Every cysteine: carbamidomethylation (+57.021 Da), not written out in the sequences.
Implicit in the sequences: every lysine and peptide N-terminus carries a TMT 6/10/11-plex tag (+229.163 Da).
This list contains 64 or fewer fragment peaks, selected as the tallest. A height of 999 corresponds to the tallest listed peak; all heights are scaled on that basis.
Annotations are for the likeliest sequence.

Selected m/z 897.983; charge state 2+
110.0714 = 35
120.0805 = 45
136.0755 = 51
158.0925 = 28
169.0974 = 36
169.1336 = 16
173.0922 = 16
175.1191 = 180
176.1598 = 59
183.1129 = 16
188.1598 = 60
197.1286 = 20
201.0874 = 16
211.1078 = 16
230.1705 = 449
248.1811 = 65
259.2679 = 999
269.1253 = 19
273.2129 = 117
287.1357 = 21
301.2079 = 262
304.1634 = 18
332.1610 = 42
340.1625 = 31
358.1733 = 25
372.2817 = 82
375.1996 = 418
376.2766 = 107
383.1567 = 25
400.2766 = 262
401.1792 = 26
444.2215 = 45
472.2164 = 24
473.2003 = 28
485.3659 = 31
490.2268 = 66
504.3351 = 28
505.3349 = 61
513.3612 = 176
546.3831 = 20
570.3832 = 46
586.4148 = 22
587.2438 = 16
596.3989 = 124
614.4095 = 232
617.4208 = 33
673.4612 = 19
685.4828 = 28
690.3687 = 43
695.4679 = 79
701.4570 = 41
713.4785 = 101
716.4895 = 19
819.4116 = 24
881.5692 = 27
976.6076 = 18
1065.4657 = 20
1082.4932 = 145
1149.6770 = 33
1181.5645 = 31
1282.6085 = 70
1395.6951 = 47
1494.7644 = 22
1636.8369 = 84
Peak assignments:
175.1191: y(1) +R
304.1634: y(2) +E
375.1996: y(3) +A
490.2268: y(4) +D
1082.4932: y(9)
1181.5645: y(10) +V
1282.6085: y(11) +T
1395.6951: y(12) +I
1494.7644: y(13) +V
301.2079: b(1) +A
400.2766: b(2) +V
513.3612: b(3) +I
614.4095: b(4) +T
713.4785: b(5) +V
881.5692: b(7) +PA
158.0925: y(1)-NH3
287.1357: y(2)-NH3
358.1733: y(3)-NH3
472.2164: y(4)-H2O
473.2003: y(4)-NH3
587.2438: y(5)-NH3
1065.4657: y(9)-NH3
596.3989: b(4)-H2O
695.4679: b(5)-H2O
273.2129: a(1)
372.2817: a(2)
485.3659: a(3)
586.4148: a(4)
685.4828: a(5)
169.0974: internal PA
169.1336: internal VP-CO
173.0922: internal AE-CO
197.1286: internal VP
201.0874: internal AE
332.1610: internal PAY
120.0805: imm F
136.0755: imm Y
230.1705: cleaved tag
Top hit: AVITVPAYFNDAER
Conf.: 0.99
Alternatives: none
Modifications: only the fixed ones; Chemical formula: C79[13C]4H128N19[15N]O24; Bond coverage: 10 of 13; Measured neutral mass: 1793.951 Da

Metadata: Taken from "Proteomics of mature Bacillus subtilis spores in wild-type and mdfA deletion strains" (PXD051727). Organism of origin: Bacillus subtilis PY79. Proteins were cut into peptides with trypsin. Spectrometer: Orbitrap Fusion.